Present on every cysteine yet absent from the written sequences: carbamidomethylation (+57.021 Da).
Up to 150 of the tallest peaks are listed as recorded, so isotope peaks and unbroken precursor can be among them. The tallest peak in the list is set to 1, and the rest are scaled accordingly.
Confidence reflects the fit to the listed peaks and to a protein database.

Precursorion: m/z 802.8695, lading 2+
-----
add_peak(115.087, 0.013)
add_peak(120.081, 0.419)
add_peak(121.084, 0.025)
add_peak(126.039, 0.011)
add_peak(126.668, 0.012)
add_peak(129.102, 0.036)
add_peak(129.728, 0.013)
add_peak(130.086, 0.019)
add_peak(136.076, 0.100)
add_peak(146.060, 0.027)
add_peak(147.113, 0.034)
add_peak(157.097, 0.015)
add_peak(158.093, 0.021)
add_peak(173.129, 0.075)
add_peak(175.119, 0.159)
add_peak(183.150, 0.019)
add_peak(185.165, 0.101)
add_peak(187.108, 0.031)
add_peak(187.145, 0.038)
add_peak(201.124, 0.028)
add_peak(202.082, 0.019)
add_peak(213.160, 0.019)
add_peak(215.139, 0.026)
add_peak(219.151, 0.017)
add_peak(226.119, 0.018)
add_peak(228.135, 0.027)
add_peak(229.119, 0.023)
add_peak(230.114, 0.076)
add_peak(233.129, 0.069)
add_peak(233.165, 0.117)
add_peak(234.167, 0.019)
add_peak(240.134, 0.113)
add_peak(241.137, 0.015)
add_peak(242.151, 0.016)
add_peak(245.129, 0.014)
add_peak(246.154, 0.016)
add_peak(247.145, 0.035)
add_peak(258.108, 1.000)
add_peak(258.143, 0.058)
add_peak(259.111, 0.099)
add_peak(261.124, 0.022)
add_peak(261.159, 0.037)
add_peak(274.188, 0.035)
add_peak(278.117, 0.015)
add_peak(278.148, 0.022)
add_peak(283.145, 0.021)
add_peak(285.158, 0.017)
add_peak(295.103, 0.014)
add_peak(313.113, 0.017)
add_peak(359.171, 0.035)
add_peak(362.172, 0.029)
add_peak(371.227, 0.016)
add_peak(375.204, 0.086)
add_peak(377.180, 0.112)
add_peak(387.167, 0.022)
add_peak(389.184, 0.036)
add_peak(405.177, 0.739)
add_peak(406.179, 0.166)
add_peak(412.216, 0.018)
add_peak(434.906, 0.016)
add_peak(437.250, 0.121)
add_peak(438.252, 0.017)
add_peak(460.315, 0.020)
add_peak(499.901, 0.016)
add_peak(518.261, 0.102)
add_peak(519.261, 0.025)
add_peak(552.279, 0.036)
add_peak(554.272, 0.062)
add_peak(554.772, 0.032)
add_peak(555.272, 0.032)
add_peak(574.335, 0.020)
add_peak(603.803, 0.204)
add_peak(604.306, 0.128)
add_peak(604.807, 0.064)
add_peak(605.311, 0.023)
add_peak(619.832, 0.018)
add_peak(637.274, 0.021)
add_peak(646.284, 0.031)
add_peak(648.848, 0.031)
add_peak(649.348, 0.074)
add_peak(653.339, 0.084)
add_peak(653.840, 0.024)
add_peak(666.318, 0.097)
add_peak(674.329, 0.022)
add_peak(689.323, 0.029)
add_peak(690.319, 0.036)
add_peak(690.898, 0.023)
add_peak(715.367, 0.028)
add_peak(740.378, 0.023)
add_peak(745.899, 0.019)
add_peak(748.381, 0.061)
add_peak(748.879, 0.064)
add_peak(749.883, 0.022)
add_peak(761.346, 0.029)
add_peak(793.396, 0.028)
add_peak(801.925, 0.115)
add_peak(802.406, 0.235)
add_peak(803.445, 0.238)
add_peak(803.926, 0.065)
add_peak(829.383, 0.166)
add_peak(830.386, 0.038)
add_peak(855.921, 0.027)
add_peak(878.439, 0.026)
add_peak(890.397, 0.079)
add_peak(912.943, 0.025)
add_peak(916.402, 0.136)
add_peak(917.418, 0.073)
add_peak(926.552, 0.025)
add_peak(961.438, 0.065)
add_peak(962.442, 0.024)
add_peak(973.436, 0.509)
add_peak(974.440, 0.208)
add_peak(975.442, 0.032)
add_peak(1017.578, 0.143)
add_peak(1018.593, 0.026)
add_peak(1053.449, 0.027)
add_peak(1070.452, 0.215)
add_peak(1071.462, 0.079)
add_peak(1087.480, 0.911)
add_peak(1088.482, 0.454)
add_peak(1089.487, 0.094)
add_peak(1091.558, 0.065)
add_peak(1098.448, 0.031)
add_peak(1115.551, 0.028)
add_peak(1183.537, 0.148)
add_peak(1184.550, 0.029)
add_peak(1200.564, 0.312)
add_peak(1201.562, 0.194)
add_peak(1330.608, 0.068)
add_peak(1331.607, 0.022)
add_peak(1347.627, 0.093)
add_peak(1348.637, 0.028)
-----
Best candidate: [+43.0058]-DVFLNGSYNDYVR [high, 99%]
Mods: carbamylation on the N-terminus; Elemental formula: C71H101N19O24; Matched intensity: 66%; From protein: YTH domain-containing protein 1 (YTHDC1, Q96MU7); Protein's organism: Homo sapiens; Stretches of unproven order: D1-V2
Peak identities: 258.108 -> b2 | 1087.480 -> y9 | 405.177 -> b3 | 973.436 -> y8 | 1088.482 -> y9 isotope | 120.081 -> F immonium | 1200.564 -> y10 | 1070.452 -> y9-NH3 | 974.440 -> y8 isotope | 1201.562 -> y10 isotope | 829.383 -> y6 | 406.179 -> b3 isotope | 175.119 -> y1 | 1183.537 -> y10-NH3 | 437.250 -> y3 | 233.165 -> int(FL-CO) | 377.180 -> a3 | 518.261 -> b4 | 136.076 -> Y immonium | 259.111 -> b2 isotope | 666.318 -> y5 | 1089.487 -> y9 2nd isotope | 1347.627 -> y11 | 375.204 -> int(FLN) | 1071.462 -> y9-NH3 isotope | 230.114 -> a2 | 1330.608 -> y11-NH3 | 830.386 -> y6 isotope | 261.159 -> int(FL) | 552.279 -> y4 | 274.188 -> y2 | 247.145 -> int(VF) | 975.442 -> y8 2nd isotope | 689.323 -> b6 | 1184.550 -> y10-NH3 isotope | 1348.637 -> y11 isotope | 228.135 -> int(LN) | 519.261 -> b4 isotope | 121.084 -> F immonium isotope | 387.167 -> b3-H2O | 1331.607 -> y11-NH3 isotope | 158.093 -> y1-NH3 | 234.167 -> int(FL-CO) isotope | 285.158 -> int(LNG) | 438.252 -> y3 isotope | 219.151 -> int(VF-CO)

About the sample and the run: The sample was prepared from Homo sapiens. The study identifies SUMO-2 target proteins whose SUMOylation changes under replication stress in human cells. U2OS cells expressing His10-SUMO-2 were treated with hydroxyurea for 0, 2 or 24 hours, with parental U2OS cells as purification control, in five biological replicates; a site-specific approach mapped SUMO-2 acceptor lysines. Recorded for this sample: strain: U2OS; treatment: hydroxyurea; time: 24 h; extract: His10-SUMO-2 conjugate purification (denaturing). Digestion enzyme: trypsin. The experiment used HCD for fragmentation.